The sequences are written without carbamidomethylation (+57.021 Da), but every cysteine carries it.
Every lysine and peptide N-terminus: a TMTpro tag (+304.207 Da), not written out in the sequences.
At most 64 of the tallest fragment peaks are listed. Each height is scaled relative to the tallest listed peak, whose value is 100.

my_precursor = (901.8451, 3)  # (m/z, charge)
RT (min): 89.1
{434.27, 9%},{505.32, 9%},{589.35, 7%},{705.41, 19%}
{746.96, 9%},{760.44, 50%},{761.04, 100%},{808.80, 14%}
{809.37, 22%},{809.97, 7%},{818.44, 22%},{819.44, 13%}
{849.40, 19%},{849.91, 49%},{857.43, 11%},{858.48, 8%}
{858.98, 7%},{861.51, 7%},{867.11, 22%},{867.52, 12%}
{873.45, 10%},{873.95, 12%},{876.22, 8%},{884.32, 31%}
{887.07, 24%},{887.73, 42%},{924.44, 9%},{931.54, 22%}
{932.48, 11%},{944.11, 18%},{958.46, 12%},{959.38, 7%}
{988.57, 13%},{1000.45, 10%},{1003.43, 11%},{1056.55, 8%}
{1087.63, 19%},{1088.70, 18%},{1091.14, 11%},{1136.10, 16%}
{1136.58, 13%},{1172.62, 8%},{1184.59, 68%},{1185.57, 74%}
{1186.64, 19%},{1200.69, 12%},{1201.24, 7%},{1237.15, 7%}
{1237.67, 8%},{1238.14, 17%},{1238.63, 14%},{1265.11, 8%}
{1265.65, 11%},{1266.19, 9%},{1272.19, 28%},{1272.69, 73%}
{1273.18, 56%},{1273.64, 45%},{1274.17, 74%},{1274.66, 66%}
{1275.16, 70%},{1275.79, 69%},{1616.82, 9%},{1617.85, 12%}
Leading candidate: EAAELLGVKPETVYAYVSR 0.99
Chemical formula: C111[13C]14H201N25[15N]4O36 | Bond coverage: 12 of 18 | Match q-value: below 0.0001 | From protein: citrate synthase (unknown stereospecificity) (KY5_5965c, A0A291QHR0) | Protein's organism: Streptomyces formicae | Observed mass: 2702.513 Da | Order not fixed by the main ion series: A3-E4, P10-E11, V13-Y16, V17-S18
Peak annotations: 434.27 b1 | 505.32 b2 | 705.41 b4 | 760.44 b9(2+) | 808.80 y11(2+) or b10(2+) | 818.44 b5 | 819.44 b5 13C | 857.43 y7 | 858.98 y12(2+) | 873.95 b11(2+) | 887.07 y13(2+) | 924.44 b12(2+) | 931.54 b6 | 932.48 b6 13C | 958.46 y8 | 959.38 y8 13C | 988.57 b7 | 1000.45 y15(2+) | 1087.63 b8 or y9 | 1136.10 y18(2+) | 1172.62 b16(2+) | 1184.59 y10 | 1265.65 b18(2+) | 1616.82 y11

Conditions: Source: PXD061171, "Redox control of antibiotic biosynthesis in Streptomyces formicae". Source organism: Streptomyces formicae. The sample: material: whole-cell biomass; medium: SFM agar; time: 5 days growth. Enzymatic digestion was performed using trypsin. Tandem mass spectra were obtained on Orbitrap Eclipse by means of CID fragmentation. Fragment m/z values are accurate only to about 0.5.